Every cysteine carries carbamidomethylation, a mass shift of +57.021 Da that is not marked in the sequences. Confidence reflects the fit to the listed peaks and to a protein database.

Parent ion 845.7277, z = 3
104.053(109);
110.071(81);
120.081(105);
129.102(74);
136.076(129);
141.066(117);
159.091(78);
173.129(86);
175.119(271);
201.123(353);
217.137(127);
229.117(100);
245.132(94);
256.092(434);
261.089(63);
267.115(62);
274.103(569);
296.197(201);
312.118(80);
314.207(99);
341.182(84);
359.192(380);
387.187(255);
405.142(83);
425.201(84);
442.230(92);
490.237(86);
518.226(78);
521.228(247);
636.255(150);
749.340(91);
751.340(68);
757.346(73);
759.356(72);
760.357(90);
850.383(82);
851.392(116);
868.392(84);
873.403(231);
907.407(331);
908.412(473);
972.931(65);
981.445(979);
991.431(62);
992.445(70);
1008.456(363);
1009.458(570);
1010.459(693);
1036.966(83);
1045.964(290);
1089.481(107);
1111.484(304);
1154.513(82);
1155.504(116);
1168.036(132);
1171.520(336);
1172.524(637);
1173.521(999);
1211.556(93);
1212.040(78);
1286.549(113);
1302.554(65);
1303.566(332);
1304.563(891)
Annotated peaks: immonium M (104.05) | immonium F (120.08) | a2 (173.13) | y1 (175.12) | b2 (201.12) | b3-H2O (296.20) | b3 (314.21) | y7 (759.36) | y13^2+ (760.36) | y15^2+ (868.39) | y8 (873.40) | y17-NH3^2+ (972.93) | y17^2+ (981.45) | y18-H2O^2+ (1036.97) | y18^2+ (1045.96) | y19^2+ (1111.48) | y20^2+ (1168.04) | b21-NH3^2+ (1172.52) | y21^2+ (1211.56)
Call: LSLMEPESEFRDIDNPSAEAER
Certainty: fairly high
Monoisotopic mass: 2534.1595 Da
Precursor mass error: +0.7 ppm
Bond coverage: 10 of 21
Protein match: Perilipin-1 (Plin1, Q8CGN5)
Location: 409-430
Taxon: Mus musculus
Order taken from the database: P6-E7, S8-E9, F10-D14, P16-E21
Apparently also in the isolation window: GTDIMYTGTLDCWR, charge 2, m/z 844.87; its peaks: b3 (274.10) | b4 (387.19) | b5 (518.23) | y3 (521.23) | y4 (636.26) | y5 (749.34) | y6 (850.38) | y7 (907.41) | y8 (1008.46) | y9 (1171.52) | y10 (1302.55)

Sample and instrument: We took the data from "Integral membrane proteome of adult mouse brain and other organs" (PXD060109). The sample was obtained from Mus musculus. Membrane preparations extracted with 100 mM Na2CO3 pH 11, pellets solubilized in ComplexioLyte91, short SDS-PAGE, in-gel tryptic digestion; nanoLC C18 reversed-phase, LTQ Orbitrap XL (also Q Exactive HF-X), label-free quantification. The sample: genotype: wild type; material: bladder; extract: integral membrane fraction (carbonate-extracted); time: adult. Proteolysis: trypsin.